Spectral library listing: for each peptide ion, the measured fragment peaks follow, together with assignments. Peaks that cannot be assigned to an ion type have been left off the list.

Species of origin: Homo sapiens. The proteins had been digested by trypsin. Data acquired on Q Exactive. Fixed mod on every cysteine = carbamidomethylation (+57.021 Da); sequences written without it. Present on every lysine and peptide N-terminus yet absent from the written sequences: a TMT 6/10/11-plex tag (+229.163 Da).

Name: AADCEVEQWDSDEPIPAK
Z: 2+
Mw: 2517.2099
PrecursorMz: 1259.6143
MZ: [159.091, 183.149, 211.143, 230.169, 273.212, 301.207, 372.243, 376.274, 447.312, 487.270, 544.364, 619.308, 647.301, 748.349, 754.502, 776.341, 847.414, 865.531, 875.412, 1004.454, 1132.518]
rel_int: [9, 5, 4, 50, 11, 13, 6, 42, 5, 36, 100, 7, 10, 15, 13, 42, 11, 6, 14, 12, 11]
assignment: ["Imm-W", "internal-PI-CO", "internal-PI", "intact tag", "a1", "b1", "b2", "y1", "y2", "b3", "y3", "a4", "b4", "a5", "y5", "b5", "a6", "y6-H2O", "b6", "b7", "b8"]
Confidence in the match: firm, 99%

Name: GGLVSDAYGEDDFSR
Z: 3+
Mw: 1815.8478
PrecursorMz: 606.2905
MZ: [120.080, 136.075, 158.092, 159.076, 175.119, 187.071, 203.066, 207.112, 230.170, 235.107, 245.124, 262.150, 344.212, 409.218, 429.301, 457.296, 524.245, 528.370, 556.364, 625.385, 639.271, 643.396, 758.422, 768.315, 825.335, 829.459, 988.398]
rel_int: [26, 100, 9, 7, 25, 8, 10, 5, 22, 7, 8, 6, 21, 28, 34, 77, 16, 8, 26, 7, 12, 7, 66, 4, 26, 10, 7]
assignment: ["Imm-F", "Imm-Y", "y1-NH3", "internal-DA-CO", "y1", "internal-DA", "internal-SD", "internal-AY-CO", "intact tag", "internal-AY", "y2-NH3", "y2", "b2", "y3", "a3", "b3", "y4", "a4", "b4", "b5-H2O", "y5", "b5", "b6", "y6", "y7", "b7", "y8"]
Confidence in the match: firm, 99%

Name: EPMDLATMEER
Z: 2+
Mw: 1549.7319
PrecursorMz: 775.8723
MZ: [112.086, 158.092, 175.118, 230.170, 233.095, 304.161, 331.217, 344.126, 359.212, 456.265, 457.211, 665.291, 702.330, 815.414, 849.410, 886.452, 969.489, 1095.477, 1192.531]
rel_int: [8, 14, 46, 100, 8, 27, 44, 40, 50, 7, 8, 6, 47, 14, 34, 15, 7, 5, 33]
assignment: ["Imm-R-NH3", "y1-NH3", "y1", "intact tag", "internal-TM", "y2", "a1", "internal-PMD", "b1", "b2", "internal-PMDL", "y5", "b4", "b5", "y7", "b6", "b7-H2O", "y9", "y10"]
Confidence in the match: firm, 99%